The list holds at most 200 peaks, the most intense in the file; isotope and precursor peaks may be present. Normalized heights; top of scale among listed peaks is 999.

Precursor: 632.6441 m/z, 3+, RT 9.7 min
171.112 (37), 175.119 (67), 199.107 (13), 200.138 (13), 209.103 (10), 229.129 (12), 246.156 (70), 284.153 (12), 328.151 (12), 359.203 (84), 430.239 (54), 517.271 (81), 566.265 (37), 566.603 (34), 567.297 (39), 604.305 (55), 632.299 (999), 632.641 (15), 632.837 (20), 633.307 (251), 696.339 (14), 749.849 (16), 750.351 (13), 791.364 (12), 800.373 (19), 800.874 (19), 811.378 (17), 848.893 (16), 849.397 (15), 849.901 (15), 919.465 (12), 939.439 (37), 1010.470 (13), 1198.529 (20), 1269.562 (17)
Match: KAPTGTAASTAQDEHAPSR
Posterior probability: 0.99
Lower-ranked matches: nothing close
Matched intensity: 30%
Bond coverage: 13 of 18
Protein's organism: Myxococcus xanthus
Observed mass: 1894.910 Da
Order not shown by the fragments: K1-A2, G5-A7, S9-T10, P17-S18
Ions assigned: 171.112 (int PT-CO), 175.119 (y1), 199.107 (int PT), 200.138 (b2), 209.103 (int HA), 284.153 (y5²⁺), 359.203 (y3), 430.239 (y4), 566.265 (y17³⁺), 566.603 (y17³⁺ isotope), 567.297 (y5), 632.641 (precursor³⁺), 696.339 (y6), 749.849 (y15²⁺), 750.351 (y15²⁺ isotope), 791.364 (y16-H2O²⁺), 800.373 (y16²⁺), 800.874 (y16²⁺ isotope), 811.378 (y7), 848.893 (y17²⁺), 849.397 (y17²⁺ isotope), 849.901 (y17²⁺ 2nd isotope), 939.439 (y8), 1010.470 (y9), 1198.529 (y11), 1269.562 (y12)

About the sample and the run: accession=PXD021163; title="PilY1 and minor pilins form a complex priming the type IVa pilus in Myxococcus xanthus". Species sampled: Myxococcus xanthus DK 1622. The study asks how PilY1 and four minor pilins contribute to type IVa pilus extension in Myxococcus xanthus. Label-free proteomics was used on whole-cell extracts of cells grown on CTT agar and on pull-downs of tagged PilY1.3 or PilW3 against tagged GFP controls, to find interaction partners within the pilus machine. Recorded for this sample: strain: DK1622 derivative. Enzymatic digestion was performed using trypsin. Instrument = Q Exactive.